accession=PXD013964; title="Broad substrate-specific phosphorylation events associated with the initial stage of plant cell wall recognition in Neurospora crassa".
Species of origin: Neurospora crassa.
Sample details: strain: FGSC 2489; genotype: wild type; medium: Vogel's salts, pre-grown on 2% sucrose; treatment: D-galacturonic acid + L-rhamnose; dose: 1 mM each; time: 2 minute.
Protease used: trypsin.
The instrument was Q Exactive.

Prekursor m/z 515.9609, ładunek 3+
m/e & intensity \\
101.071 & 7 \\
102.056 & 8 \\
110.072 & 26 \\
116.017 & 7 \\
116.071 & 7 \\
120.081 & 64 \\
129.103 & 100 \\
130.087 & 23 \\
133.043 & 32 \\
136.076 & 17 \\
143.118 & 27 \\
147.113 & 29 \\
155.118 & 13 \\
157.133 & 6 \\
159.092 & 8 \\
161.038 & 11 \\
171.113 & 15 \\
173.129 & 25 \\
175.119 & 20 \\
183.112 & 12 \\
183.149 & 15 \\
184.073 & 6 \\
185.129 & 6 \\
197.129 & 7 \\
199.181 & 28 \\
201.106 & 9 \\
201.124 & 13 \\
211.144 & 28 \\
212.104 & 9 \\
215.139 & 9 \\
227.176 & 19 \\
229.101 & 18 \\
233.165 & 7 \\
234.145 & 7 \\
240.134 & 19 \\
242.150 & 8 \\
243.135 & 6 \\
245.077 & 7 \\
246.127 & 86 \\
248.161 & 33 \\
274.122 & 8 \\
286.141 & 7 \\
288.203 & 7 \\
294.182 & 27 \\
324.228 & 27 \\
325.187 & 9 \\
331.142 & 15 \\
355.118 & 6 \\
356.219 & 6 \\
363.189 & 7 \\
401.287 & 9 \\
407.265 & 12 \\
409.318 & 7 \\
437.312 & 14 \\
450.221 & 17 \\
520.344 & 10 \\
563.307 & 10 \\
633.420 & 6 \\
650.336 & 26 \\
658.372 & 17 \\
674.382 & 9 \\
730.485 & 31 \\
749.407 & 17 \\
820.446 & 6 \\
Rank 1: C[+57.0215]LGLDEKPLILFK
ID confidence: near certain
Molecular formula: C72H120N16O19S
Calculated mass: 1544.8636 Da
Bonds covered: 7 of 12
Taxon: Neurospora crassa
Assignments:
102.056	Imm-E
120.081	Imm-F
129.103	y1-18
130.087	y1-17
133.043	a1
147.113	y1
246.127	a2
274.122	b2
286.141	int GLD
294.182	y2
324.228	int PLI
331.142	b3
407.265	y3
437.312	int PLIL
520.344	y4
730.485	y6